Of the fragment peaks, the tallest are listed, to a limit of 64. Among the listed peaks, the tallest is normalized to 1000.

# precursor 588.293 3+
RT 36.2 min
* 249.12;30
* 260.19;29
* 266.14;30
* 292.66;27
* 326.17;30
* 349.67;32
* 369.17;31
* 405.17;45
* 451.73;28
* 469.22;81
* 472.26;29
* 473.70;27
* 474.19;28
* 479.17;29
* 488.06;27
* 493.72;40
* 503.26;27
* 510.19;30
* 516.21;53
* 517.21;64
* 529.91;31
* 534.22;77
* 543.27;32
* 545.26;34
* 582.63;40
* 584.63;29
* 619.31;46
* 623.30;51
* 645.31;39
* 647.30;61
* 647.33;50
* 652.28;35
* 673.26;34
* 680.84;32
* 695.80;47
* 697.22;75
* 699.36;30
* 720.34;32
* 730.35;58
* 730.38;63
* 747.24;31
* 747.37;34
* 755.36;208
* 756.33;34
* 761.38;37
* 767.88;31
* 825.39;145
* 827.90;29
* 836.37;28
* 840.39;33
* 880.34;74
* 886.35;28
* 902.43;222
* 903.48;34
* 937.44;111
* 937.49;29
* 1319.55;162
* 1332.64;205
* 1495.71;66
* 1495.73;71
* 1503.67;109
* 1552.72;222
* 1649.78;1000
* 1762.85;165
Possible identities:
1. LPGYSQ[Deamidated]LTFGDHDAIK, very strong
Modified residues: deamidation on Q6
Calculated monoisotopic mass: 1761.8574 Da
Share of listed intensity explained: 55%
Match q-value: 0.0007
Protein: Acetylornithine aminotransferase 2 (argD2, Q9A652)
Organism: Caulobacter vibrioides
Order not shown by the fragments: L7-T8, D11-A14, I15-K16
Peak assignments:
- y6++, 349.67
- internal PGYSQ[Deamidated], 534.22
- a6, 619.31
- y11++, 623.30
- b6, 647.30
- y7, 755.36
- y15++, 825.39
- y8, 902.43
- y12, 1332.64
- y13, 1495.71
- b14, 1503.67
- y14, 1552.72
- y15, 1649.78
- precursor, 1762.85

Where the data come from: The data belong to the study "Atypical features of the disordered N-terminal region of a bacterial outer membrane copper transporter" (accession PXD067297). Material from Caulobacter vibrioides NA1000 was analysed. Proteolysis: trypsin. Instrument for these spectra: timsTOF Pro.